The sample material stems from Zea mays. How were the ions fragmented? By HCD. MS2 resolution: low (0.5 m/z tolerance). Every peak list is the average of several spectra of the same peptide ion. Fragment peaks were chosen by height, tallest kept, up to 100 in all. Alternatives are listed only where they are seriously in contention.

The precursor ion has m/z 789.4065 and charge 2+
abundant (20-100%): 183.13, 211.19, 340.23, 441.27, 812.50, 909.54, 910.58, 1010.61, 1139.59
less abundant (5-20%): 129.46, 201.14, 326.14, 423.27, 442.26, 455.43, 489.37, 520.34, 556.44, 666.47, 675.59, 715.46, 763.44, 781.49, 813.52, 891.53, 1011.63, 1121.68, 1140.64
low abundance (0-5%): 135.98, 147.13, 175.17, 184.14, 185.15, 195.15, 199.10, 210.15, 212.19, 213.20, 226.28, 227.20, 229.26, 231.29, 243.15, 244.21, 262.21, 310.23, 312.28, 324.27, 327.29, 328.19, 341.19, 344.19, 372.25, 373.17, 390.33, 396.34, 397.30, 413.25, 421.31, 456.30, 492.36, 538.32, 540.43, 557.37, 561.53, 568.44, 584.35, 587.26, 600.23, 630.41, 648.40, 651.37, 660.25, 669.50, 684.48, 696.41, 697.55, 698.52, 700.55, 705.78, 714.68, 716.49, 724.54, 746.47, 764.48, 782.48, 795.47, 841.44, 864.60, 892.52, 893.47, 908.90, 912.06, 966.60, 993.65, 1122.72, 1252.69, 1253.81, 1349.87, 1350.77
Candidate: DIPIETPPPEVQDK, 0.99
Molecular formula: C70H112N16O25; Matched intensity: 56%
Fragment ions:
y1	147.13
a2	201.14
b2-H2O	211.19
b2	229.26
y2	262.21
y3-H2O	372.25
y3	390.33
b4-H2O	421.31
y8++	455.43
y4	489.37
a5	540.43
b5	568.44
b6-H2O	651.37
y12-H2O++	666.47
b6	669.50
y12++	675.59
y6	715.46
y6 13C	716.49
y7-NH3	795.47
y7	812.50
y7 13C	813.52
y8-H2O	891.53
y8	909.54
y8 13C	910.58
y9-NH3	993.65
y9	1010.61
y9 13C	1011.63
y10-H2O	1121.68
y10-H2O 13C	1122.72
y10	1139.59
y10 13C	1140.64
y11	1252.69
y11 13C	1253.81